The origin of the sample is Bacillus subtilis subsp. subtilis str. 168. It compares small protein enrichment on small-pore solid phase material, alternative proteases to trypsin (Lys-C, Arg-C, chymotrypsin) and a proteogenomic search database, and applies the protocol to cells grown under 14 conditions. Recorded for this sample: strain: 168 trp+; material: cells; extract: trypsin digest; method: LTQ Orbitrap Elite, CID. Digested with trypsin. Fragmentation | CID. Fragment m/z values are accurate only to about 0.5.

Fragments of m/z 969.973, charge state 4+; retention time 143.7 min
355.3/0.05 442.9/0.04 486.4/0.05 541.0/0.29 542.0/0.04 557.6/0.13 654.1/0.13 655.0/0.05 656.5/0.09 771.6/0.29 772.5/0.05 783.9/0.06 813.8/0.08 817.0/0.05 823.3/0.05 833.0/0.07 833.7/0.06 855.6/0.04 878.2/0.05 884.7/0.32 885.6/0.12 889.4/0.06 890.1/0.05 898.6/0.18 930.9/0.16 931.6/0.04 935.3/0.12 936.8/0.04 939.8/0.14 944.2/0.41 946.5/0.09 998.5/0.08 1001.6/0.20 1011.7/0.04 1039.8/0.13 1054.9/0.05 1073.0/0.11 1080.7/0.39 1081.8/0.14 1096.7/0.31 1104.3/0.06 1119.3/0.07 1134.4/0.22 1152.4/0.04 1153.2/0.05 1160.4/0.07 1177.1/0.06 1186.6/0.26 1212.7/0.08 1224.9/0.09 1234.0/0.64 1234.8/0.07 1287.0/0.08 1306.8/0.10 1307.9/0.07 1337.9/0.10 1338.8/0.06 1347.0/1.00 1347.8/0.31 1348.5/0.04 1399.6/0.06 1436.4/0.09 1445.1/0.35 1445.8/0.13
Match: DTTTGDTLC(cam)DEKDLVILESME(cam)FPEPVIDVAIEPK [0.25] or DTTTGDTLC(cam)DEKDLVILESM(cam)EFPEPVIDVAIEPK [0.15] or DTTTGDTLC(cam)DEKDLVILE(cam)SMEFPEPVIDVAIEPK [0.10] or (cam)-DTTTGDTLC(cam)DEKDLVILESMEFPEPVIDVAIEPK [0.10]
Precursor neutral mass: 3875.863 Da
Peak annotations, taking the likeliest candidate: y4 = 486.4, y5 = 557.6, y6 = 656.5, y7 = 771.6, y8 = 884.7, y12 = 1306.8, y12²⁺ = 654.1, y28³⁺ = 1096.7, b12 = 1337.9, b21²⁺ = 1212.7, y3-H2O = 355.3, b18-H2O²⁺ = 1001.6, y10²⁺ or b10²⁺ = 541.0, y10 or b10 = 1080.7, y7+i = 772.5, y8+i = 885.6, y12+i = 1307.9, b12+i = 1338.8